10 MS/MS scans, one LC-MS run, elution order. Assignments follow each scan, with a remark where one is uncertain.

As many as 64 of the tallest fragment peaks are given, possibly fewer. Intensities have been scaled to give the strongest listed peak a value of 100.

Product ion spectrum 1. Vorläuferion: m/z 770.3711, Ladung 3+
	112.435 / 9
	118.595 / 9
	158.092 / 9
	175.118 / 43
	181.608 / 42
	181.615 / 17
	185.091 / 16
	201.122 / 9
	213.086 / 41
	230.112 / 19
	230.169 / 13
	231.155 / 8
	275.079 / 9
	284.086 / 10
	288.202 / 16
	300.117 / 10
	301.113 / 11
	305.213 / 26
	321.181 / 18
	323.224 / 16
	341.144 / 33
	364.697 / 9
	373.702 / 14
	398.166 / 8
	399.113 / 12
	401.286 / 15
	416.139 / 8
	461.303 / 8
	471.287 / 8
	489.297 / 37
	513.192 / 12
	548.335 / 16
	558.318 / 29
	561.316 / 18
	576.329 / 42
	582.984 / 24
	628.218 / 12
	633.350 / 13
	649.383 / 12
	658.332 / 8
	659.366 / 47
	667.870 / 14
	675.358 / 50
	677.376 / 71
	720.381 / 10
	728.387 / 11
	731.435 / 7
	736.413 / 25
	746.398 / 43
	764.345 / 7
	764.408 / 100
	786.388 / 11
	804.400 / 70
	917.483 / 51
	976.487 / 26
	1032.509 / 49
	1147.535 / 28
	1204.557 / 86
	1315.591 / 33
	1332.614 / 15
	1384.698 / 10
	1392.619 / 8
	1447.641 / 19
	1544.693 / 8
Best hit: [TMTpro]-PSSTSPDQGDDLENC[Carbamidomethyl]ILR selected as M+1 - 0.99
Molecular formula: C88[13C]7H155N25[15N]2O37S | Explained intensity: 80% | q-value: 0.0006 | Source protein: Thiosulfate sulfurtransferase/rhodanese-like domain-containing protein 2 (TSTD2, Q5T7W7) | Location: 2-19 | Organism: Homo sapiens | Observed mass: 2308.091 Da (M+1 peak)
Interpreted peaks:
y1-NH3: 158.092
y1: 175.118
int. SP: 185.091
int. PD: 213.086
int. NC[Carbamidomethyl]: 275.079
y2: 288.202
int. SPD: 300.117
int. DQG: 301.113
whole tag: 305.213
int. PDQ: 341.144
int. PDQG: 398.166
y3: 401.286
int. DQGD: 416.139
a2: 461.303
b2-H2O: 471.287
b2: 489.297
int. PDQGD: 513.192
a3: 548.335
b3-H2O: 558.318
y4: 561.316
b3: 576.329
int. PDQGDD: 628.218
a4: 649.383
y5-NH3: 658.332
b4-H2O: 659.366
y5: 675.358
b4: 677.376
a5: 736.413
b5-H2O: 746.398
y13-NH3 2+: 764.345
b5: 764.408
y6-H2O: 786.388
y6: 804.400
y7: 917.483
b7: 976.487
y8: 1032.509
y9: 1147.535
y10: 1204.557
y11-NH3: 1315.591
y11: 1332.614
y12: 1447.641
y13: 1544.693

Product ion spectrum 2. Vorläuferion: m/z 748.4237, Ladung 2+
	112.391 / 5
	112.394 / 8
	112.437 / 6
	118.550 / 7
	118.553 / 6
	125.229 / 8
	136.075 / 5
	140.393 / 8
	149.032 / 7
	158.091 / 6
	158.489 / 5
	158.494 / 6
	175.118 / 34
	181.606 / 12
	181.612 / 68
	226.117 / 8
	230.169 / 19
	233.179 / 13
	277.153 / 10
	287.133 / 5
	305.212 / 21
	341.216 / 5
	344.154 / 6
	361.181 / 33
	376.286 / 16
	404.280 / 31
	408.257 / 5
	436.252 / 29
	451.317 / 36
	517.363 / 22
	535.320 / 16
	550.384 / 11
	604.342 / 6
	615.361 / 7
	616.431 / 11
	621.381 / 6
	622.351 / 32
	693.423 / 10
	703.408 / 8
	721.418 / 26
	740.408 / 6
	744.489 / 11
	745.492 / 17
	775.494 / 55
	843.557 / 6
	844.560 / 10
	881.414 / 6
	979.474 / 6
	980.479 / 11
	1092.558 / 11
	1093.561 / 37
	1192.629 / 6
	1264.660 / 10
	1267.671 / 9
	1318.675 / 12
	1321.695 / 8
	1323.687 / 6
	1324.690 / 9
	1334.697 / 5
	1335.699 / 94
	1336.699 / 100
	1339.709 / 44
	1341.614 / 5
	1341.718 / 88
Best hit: [TMTpro]-VLVQVYEGER - 0.99
Molecular formula: C61[13C]7H111N15[15N]2O20 | Explained intensity: 19% | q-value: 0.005 | Source protein: Heat shock-related 70 kDa protein 2 (HSPA2, P54652) | Location: 441-450 | Organism: Homo sapiens | Observed mass: 1494.833 Da | Peptide ends: one end was not made by the enzyme
Interpreted peaks:
immonium Y: 136.075
y1-NH3: 158.091
y1: 175.118
y2-NH3: 287.133
whole tag: 305.212
y3-NH3: 344.154
y3: 361.181
a1: 376.286
b1: 404.280
b2: 517.363
b3: 616.431
b4: 744.489
b5: 843.557
y8: 979.474
y9: 1092.558

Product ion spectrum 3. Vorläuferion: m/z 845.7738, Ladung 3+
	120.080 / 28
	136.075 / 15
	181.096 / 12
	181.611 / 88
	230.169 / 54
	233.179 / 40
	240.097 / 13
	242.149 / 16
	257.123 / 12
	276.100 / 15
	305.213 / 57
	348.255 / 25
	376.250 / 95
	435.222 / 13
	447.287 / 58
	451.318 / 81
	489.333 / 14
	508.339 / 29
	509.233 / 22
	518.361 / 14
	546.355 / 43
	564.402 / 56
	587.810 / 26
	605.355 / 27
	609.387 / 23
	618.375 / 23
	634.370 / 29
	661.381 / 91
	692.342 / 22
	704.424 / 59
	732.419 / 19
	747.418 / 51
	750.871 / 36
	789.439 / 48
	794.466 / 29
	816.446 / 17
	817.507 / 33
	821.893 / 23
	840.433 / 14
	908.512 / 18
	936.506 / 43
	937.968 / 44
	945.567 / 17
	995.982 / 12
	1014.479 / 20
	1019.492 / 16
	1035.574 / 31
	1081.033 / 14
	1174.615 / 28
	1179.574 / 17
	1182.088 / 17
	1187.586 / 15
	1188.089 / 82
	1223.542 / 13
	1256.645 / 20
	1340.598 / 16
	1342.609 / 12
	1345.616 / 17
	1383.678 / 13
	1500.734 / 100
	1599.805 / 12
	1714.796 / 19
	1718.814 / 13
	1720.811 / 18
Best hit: [TMTpro]-AAVDAGFVPNDMQVGQTGK[TMTpro], carrying a sodium ion in place of a proton (+21.982 Da) at an undetermined site - 0.90
Source protein: Electron transfer flavoprotein subunit alpha, mitochondrial (ETFA, P13804) | Location: 250-268 | Organism: Homo sapiens | Observed mass: 2534.300 Da
Interpreted peaks:
immonium F: 120.080
whole tag: 305.213
a1: 348.255
b1: 376.250
b2: 447.287
y1: 451.318
y2: 508.339
a3: 518.361
b3: 546.355
y3: 609.387
b4: 661.381
a5: 704.424
b5: 732.419
y11 2+: 750.871
b6: 789.439
y5: 794.466
a7: 908.512
b7: 936.506
y15 2+: 937.968
b8: 1035.574
b11: 1383.678
y11: 1500.734
y12: 1599.805

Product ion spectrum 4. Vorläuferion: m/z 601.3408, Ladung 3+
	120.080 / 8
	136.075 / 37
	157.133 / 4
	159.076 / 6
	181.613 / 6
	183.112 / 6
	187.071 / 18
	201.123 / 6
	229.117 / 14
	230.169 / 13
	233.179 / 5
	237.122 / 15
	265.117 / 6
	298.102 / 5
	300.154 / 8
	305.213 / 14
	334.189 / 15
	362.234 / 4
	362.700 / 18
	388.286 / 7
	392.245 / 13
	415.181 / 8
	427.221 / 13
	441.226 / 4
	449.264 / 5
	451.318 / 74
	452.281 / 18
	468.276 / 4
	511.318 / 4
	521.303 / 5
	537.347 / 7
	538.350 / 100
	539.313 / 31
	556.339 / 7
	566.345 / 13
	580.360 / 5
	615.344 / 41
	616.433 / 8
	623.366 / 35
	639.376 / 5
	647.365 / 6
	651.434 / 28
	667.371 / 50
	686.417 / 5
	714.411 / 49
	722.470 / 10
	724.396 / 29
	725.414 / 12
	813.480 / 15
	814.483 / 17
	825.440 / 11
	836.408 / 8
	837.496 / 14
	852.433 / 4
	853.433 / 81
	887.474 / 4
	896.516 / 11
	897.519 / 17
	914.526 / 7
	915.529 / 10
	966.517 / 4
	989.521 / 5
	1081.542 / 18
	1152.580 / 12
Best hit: [TMTpro]-FYVVTYTGDK[TMTpro] selected as M+1 - 0.99
Molecular formula: C73[13C]14H131N13[15N]4O23 | Explained intensity: 36% | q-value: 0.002 | Observed mass: 1801.001 Da (M+1 peak)
Interpreted peaks:
immonium F: 120.080
immonium Y: 136.075
whole tag: 305.213
y1: 451.318
b1: 452.281
y2: 566.345
b2: 615.344
y3: 623.366
a3: 686.417
b3: 714.411
b4: 813.480
b4 isotope: 814.483
y5: 887.474
b5-H2O: 896.516
b5-H2O isotope: 897.519
b5: 914.526
b5 isotope: 915.529

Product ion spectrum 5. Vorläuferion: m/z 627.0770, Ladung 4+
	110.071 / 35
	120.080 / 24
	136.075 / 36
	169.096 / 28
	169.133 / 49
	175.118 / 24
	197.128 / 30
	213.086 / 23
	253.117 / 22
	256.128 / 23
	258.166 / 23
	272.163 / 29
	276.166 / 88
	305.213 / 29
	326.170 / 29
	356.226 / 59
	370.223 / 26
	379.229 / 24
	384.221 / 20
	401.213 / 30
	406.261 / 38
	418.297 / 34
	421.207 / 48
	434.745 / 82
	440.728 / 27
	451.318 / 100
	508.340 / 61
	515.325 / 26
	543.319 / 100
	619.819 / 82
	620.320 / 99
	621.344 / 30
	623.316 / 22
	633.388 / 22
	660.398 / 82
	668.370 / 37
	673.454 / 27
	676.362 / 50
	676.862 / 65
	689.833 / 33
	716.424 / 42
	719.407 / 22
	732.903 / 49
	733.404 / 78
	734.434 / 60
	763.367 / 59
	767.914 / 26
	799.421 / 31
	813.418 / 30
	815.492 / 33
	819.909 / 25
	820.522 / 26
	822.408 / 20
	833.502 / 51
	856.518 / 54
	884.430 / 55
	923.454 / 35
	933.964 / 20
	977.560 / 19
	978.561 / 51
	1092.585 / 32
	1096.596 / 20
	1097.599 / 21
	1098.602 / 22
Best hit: [TMTpro]-GFLTERDDILC[Carbamidomethyl]PDC[Carbamidomethyl]GK[TMTpro] selected as M+1 - 0.80 / another sequence or form - 0.20
Observed mass: 2504.279 Da (M+1 peak)
Interpreted peaks:
immonium F: 120.080
whole tag: 305.213
y5 2+: 440.728
y1: 451.318
y2: 508.340
b8 2+: 619.819
b8 2+ isotope: 620.320
y3: 668.370
b9 2+: 676.362
b9 2+ isotope: 676.862
b10 2+: 732.903
b10 2+ isotope: 733.404

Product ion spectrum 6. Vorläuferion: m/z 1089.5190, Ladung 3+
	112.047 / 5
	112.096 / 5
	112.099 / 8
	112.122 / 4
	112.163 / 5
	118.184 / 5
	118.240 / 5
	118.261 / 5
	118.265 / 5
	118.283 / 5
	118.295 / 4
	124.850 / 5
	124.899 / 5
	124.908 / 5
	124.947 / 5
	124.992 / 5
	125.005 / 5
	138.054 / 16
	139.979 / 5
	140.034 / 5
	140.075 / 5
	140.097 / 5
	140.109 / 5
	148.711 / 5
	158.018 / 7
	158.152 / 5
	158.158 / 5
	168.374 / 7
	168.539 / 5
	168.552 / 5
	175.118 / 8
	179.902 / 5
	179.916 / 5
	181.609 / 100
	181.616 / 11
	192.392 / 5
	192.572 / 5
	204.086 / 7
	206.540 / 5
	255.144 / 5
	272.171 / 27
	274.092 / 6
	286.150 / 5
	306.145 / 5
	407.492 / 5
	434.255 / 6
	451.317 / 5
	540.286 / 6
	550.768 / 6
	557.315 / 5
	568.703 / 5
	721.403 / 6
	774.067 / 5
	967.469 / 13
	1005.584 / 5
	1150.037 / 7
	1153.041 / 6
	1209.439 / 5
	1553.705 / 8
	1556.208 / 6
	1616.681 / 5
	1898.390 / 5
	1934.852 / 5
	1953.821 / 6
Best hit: [TMTpro]-ESLSMDLELNGLESGNGDEEAVDREPR selected as M+1 - 0.90
Molecular formula: C127[13C]7H218N36[15N]2O54S | Explained intensity: 18% | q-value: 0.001 | Source protein: Lysine-specific demethylase 2A (KDM2A, Q9Y2K7) | Location: 357-383 | Organism: Homo sapiens | Observed mass: 3265.535 Da (M+1 peak)
Interpreted peaks:
y1: 175.118
y2-NH3: 255.144
y2: 272.171
b1: 434.255
y4-NH3: 540.286
y9 2+: 550.768
y4: 557.315
b4: 721.403
b6: 967.469
y21 2+: 1150.037

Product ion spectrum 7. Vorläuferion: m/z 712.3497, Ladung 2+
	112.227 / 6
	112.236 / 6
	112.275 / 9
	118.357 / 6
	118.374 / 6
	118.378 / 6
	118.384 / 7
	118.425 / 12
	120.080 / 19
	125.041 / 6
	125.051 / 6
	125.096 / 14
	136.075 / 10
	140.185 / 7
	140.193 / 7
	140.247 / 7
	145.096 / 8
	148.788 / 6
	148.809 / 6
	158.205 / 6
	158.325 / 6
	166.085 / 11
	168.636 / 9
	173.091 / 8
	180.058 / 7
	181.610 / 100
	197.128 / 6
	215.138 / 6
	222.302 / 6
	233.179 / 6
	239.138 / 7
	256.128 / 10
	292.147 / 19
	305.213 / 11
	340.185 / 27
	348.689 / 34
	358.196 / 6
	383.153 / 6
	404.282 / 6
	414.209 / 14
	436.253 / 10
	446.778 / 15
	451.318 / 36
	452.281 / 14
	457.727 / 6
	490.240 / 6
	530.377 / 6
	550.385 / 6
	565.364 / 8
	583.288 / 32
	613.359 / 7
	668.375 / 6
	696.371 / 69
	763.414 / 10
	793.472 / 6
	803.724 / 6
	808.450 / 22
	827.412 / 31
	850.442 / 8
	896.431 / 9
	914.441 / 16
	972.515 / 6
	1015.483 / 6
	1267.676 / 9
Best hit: [TMTpro]-MM[Oxidation]LMSTATAF - 0.90 / [TMTpro]-M[Oxidation]MLMSTATAF - 0.05
Molecular formula: C55[13C]7H103N11[15N]2O18S3 | Explained intensity: 29% | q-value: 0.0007 | Source protein: Microsomal glutathione S-transferase 1 (MGST1, P10620) | Location: 27-36 | Organism: Homo sapiens | Observed mass: 1422.685 Da | Peptide ends: one end was not made by the enzyme
Interpreted peaks for the leading candidate:
immonium F: 120.080
y1: 166.085
whole tag: 305.213
b1: 436.253
b2: 583.288
a3: 668.375
b3: 696.371
b4-CH4SO: 763.414
b4: 827.412
b5-CH4SO: 850.442
b5-H2O: 896.431
b5: 914.441
b6: 1015.483

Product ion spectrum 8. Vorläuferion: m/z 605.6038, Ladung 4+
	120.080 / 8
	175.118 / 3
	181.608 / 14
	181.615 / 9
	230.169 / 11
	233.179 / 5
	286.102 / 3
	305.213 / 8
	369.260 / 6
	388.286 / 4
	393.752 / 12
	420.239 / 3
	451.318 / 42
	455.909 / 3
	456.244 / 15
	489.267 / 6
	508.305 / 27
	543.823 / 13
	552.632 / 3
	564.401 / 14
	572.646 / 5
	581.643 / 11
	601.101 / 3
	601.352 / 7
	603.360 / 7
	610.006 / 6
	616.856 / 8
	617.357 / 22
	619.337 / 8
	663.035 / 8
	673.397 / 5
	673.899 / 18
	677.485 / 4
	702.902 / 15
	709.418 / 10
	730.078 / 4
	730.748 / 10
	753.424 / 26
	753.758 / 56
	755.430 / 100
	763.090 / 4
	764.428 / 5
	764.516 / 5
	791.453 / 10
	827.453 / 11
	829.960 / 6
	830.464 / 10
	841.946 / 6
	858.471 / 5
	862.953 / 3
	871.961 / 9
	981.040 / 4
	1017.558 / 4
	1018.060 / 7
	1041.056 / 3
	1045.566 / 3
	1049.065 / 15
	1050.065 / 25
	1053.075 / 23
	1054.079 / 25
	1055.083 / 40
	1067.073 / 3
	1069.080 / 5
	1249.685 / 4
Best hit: [TMTpro]-K[TMTpro]YDAFLASESLIK[TMTpro] plus a sodium ion in place of a proton (+21.982 Da), site not determined - 0.90
Source protein: Large ribosomal subunit protein uL1 (RPL10A, P62906) | Location: 106-118 | Organism: Homo sapiens | Observed mass: 2418.386 Da
Interpreted peaks:
immonium F: 120.080
whole tag: 305.213
b1 2+: 369.260
y1: 451.318
b3 2+: 508.305
b4 2+: 543.823
y2: 564.401
p-H2O 4+: 601.101
p-NH3 4+: 601.352
b5 2+: 617.357
b6 2+: 673.899
y3: 677.485
y10 2+: 702.902
b7 2+: 709.418
y4: 764.516
y12 2+: 841.946
b10-H2O 2+: 862.953
b10 2+: 871.961

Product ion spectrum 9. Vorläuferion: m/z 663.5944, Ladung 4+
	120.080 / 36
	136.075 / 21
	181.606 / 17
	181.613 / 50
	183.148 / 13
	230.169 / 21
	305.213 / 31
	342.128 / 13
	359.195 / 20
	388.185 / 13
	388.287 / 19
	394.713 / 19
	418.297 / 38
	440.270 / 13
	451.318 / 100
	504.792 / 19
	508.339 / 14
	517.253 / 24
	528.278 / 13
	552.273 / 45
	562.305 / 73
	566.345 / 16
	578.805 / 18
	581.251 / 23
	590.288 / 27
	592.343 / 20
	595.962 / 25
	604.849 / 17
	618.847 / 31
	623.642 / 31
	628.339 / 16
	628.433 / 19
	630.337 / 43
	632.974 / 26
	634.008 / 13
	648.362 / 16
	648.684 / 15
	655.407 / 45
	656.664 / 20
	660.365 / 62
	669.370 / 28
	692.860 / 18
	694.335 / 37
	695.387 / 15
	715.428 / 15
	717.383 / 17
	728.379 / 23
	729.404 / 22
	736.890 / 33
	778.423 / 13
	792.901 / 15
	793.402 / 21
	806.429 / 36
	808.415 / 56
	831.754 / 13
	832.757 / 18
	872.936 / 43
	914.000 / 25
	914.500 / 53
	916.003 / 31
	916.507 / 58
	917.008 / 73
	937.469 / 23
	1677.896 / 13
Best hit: [TMTpro]-IPIHNEDITYDELVLMM[Oxidation]QR selected as M+1 - 0.75 / [TMTpro]-IPIHNEDITYDELVLM[Oxidation]MQR selected as M+1 - 0.25
Source protein: Protein TFG (TFG, Q92734) | Location: 24-42 | Organism: Homo sapiens | Observed mass: 2650.348 Da (M+1 peak)
Interpreted peaks for the leading candidate:
immonium Y: 136.075
whole tag: 305.213
b1: 418.297
b5 2+: 440.270
b6 2+: 504.792
y4-CH4SO: 517.253
b7 2+: 562.305
y4: 581.251
b8 2+: 618.847
b3: 628.433
y5-CH4SO: 630.337
b9-H2O 2+: 660.365
b9 2+: 669.370
y5: 694.335
y6-CH4SO: 729.404
y6: 793.402
b11 2+: 808.415
b12 2+: 872.936

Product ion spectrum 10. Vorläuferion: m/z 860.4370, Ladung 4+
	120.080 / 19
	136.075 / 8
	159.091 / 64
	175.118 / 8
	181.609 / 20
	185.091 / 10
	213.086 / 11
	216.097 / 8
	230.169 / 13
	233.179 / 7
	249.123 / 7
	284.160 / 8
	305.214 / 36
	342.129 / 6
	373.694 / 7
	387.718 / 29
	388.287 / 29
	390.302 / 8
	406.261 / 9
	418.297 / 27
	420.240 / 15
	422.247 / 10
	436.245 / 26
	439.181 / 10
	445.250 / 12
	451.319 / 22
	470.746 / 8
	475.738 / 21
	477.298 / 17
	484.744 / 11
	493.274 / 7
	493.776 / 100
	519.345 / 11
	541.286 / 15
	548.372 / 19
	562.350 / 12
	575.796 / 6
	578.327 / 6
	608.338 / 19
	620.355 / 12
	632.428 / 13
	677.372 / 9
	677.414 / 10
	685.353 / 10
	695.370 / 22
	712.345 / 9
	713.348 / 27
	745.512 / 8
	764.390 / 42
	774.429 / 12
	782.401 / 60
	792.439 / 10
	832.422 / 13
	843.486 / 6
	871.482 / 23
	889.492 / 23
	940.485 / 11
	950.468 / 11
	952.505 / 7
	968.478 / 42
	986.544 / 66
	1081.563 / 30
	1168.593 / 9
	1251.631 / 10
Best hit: [TMTpro]-TAMSSWLSTFTTSTSQSLTEPPDEK[TMTpro]P selected as M+1 - 0.99
Molecular formula: C138[13C]14H239N31[15N]4O52S | Explained intensity: 68% | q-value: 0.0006 | Source protein: Late secretory pathway protein AVL9 homolog (AVL9, Q8NBF6) | Location: 623-648 | Organism: Homo sapiens | Observed mass: 3437.719 Da (M+1 peak)
Interpreted peaks:
immonium F: 120.080
immonium W: 159.091
int. PD-CO: 185.091
int. PD: 213.086
int. SQ: 216.097
int. TF: 249.123
whole tag: 305.214
int. PDE: 342.129
y4-H2O 2+: 387.718
b1: 406.261
y5-H2O 2+: 436.245
int. EPPD: 439.181
y5 2+: 445.250
b2: 477.298
y6 2+: 493.776
y2: 548.372
int. EK[TMTpro]: 562.350
b3: 608.338
y3: 677.414
b4: 695.370
b5-H2O: 764.390
y4-H2O: 774.429
b5: 782.401
y4: 792.439
y5-H2O: 871.482
y5: 889.492
a6: 940.485
b6-H2O: 950.468
b6: 968.478
y6: 986.544
b7: 1081.563
b8: 1168.593
b9-H2O: 1251.631

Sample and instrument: The sample analysed here came from Homo sapiens. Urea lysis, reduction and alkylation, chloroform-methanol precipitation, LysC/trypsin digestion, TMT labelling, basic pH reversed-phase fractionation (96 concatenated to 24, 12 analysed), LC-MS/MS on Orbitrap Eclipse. Sample conditions: material: Merkel cell carcinoma cells. enzyme=trypsin. MS/MS on Orbitrap Eclipse, fragmentation by HCD.